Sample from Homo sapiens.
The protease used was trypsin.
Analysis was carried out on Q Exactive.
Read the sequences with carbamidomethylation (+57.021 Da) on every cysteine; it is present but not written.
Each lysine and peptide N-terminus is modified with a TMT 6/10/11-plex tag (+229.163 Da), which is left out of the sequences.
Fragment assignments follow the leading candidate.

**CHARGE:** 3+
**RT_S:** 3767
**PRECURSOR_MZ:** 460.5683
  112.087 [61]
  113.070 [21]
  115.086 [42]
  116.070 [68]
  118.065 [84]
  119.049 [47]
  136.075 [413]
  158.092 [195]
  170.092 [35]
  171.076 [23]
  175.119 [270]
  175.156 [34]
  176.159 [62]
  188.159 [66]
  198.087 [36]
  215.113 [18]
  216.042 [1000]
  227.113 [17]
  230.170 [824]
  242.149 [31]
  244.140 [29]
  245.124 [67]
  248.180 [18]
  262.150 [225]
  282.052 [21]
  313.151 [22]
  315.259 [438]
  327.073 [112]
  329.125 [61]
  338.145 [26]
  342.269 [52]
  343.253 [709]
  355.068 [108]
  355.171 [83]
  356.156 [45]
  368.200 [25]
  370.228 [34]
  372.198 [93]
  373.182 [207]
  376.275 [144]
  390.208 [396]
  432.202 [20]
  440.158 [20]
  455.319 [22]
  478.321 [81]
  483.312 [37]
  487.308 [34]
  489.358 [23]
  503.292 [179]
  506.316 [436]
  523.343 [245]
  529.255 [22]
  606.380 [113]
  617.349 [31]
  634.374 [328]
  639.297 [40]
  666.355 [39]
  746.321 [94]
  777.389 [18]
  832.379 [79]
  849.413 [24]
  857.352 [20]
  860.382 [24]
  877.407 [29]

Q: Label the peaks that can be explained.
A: 112.087 Imm-R-NH3; 136.075 Imm-Y; 158.092 y1-NH3; 175.119 y1; 216.042 Imm-Y(ph); 230.170 cleaved tag; 242.149 internal IQ; 244.140 y2-H2O; 245.124 y2-NH3; 262.150 y2; 315.259 a1; 343.253 b1; 372.198 y3-H2O; 373.182 y3-NH3; 390.208 y3; 478.321 a2; 503.292 y4; 506.316 b2; 606.380 a3; 617.349 b3-NH3; 634.374 b3; 746.321 y5; 849.413 a4; 857.352 y6-NH3; 860.382 b4-NH3; 877.407 b4

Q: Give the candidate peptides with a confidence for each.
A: IYQY(ph)IQSR - 99%

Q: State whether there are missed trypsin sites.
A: No, none.

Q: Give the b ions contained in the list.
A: b1, b2, b3 and b4.